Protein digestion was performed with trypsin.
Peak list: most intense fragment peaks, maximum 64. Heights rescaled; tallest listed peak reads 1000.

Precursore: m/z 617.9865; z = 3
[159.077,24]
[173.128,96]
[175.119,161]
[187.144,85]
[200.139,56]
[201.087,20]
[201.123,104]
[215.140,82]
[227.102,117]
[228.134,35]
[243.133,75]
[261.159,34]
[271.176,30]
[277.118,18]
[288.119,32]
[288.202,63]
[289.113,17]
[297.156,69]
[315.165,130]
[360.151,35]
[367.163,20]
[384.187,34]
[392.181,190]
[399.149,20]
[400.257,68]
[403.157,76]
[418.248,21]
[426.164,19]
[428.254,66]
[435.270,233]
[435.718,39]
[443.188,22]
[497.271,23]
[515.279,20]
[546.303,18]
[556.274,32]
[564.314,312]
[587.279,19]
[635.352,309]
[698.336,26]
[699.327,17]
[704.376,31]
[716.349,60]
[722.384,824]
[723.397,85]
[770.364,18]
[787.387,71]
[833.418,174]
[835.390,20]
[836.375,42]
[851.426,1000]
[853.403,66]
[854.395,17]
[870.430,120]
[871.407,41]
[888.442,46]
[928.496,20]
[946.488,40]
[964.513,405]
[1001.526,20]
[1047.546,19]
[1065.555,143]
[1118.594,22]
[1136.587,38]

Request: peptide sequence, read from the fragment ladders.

For precursor m/z 617.9865 and charge 3+: neutral mass 1850.938 Da.

Reading from the C-terminal end, the y series starts at water plus a proton (19.018):
y1 175.119: +156.101 = R
y2 288.202: +113.083 = L/I
y3 435.270: +147.068 = F
y4 564.314: +129.044 = E
y5 635.352: +71.038 = A
y6 722.384: +87.032 = S
y7 851.426: +129.042 = E
y8 964.513: +113.087 = L/I
y9 1065.555: +101.042 = T
y10 1136.587: +71.032 = A
Between the last y ion and the whole peptide (MH+): 715.36 = a gap of unknown composition

b series, N-terminal end first, starting from the mass of a proton (1.007):
b2 201.123: +200.116 = a mass that would fit L/I + S, or T + V
b3 315.165: +114.042 = N
b4 428.254: +113.089 = L/I
b5 515.279: +87.025 = S
b7 716.349: +201.070 = a mass that would fit N + S
b8 787.387: +71.038 = A
b9 888.442: +101.055 = T
b10 1001.526: +113.084 = L/I

Result: [gap 200.116]NLS[gap 201.070]ATLESAEFLR, incomplete where a mass is shown. Mass does not tell L from I, so L stands for either.

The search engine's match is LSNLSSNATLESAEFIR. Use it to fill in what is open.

Gap 200.116 -> LS (200.116)
Gap 201.070 -> SN (201.075)
The peptide's calculated mass is 1850.937 Da.

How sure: 99%
Ions assigned: 159.077 = internal SA; 173.128 = a(2); 175.119 = y(1); 187.144 = internal TL-CO; 200.139 = internal NL-CO; 201.087 = internal AE; 201.123 = b(2); 215.140 = internal TL; 228.134 = internal NL; 243.133 = internal LE; 261.159 = internal FI; 271.176 = y(2)-NH3; 277.118 = internal EF; 288.119 = internal ESA; 288.202 = y(2); 289.113 = internal SSN; 297.156 = b(3)-H2O; 315.165 = b(3); 360.151 = internal SSNA; 400.257 = a(4); 418.248 = y(3)-NH3; 428.254 = b(4); 435.270 = y(3); 497.271 = b(5)-H2O; 515.279 = b(5); 546.303 = y(4)-H2O; 564.314 = y(4); 635.352 = y(5); 699.327 = b(7)-NH3; 704.376 = y(6)-H2O; 716.349 = b(7); 722.384 = y(6); 770.364 = b(8)-NH3; 787.387 = b(8); 833.418 = y(7)-H2O; 851.426 = y(7); 870.430 = b(9)-H2O; 871.407 = b(9)-NH3; 888.442 = b(9); 964.513 = y(8); 1001.526 = b(10); 1047.546 = y(9)-H2O; 1065.555 = y(9); 1118.594 = y(10)-H2O; 1136.587 = y(10)